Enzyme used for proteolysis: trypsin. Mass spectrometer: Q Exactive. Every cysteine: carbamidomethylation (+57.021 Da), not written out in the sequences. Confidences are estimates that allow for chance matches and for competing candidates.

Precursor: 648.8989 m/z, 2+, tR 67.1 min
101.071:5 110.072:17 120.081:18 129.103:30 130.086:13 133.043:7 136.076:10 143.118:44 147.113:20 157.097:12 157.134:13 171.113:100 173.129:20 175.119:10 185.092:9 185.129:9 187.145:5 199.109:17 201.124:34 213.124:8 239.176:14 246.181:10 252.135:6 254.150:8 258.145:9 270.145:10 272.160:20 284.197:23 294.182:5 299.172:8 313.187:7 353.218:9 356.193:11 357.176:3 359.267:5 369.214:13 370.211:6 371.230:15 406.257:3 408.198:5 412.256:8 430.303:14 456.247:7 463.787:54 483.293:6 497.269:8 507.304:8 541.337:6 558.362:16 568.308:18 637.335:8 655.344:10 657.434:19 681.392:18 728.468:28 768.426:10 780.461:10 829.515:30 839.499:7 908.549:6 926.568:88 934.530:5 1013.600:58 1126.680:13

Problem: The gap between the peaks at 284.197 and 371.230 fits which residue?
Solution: The match is serine (S): gap 87.033, residue mass 87.032.

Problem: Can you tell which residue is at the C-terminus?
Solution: Residue: lysine (K).

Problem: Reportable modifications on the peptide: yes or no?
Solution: No, none.

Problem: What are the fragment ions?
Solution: immonium Q = 101.071 | y1-H2O = 129.103 | y1-NH3 = 130.086 | a2 = 143.118 | y1 = 147.113 | int. SP-CO = 157.097 | int. AI-CO = 157.134 | b2 = 171.113 | int. IS-CO = 173.129 | int. SP = 185.092 | int. AI = 185.129 | int. PT = 199.109 | int. IS = 201.124 | y2 = 246.181 | int. PTA-H2O = 252.135 | int. AIS-H2O = 254.150 | int. PTA = 270.145 | int. AIS = 272.160 | b3 = 284.197 | int. AVQ = 299.172 | int. QAL = 313.187 | b4-H2O = 353.218 | int. SPTA = 357.176 | y3 = 359.267 | int. AISP = 369.214 | int. AVQA = 370.211 | b4 = 371.230 | y8-H2O++ = 406.257 | int. VQAL = 412.256 | y4 = 430.303 | y9++ = 463.787 | int. PTAVQ = 497.269 | y10++ = 507.304 | y5-NH3 = 541.337 | y5 = 558.362 | int. PTAVQA = 568.308 | y6 = 657.434 | y7 = 728.468 | y8 = 829.515 | y9-H2O = 908.549 | y9 = 926.568 | y10 = 1013.600 | y11 = 1126.680

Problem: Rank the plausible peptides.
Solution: VAISPTAVQALVK (high)

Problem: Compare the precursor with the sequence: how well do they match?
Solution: The error is +1.5 ppm, given a calculated m/z of 648.8979.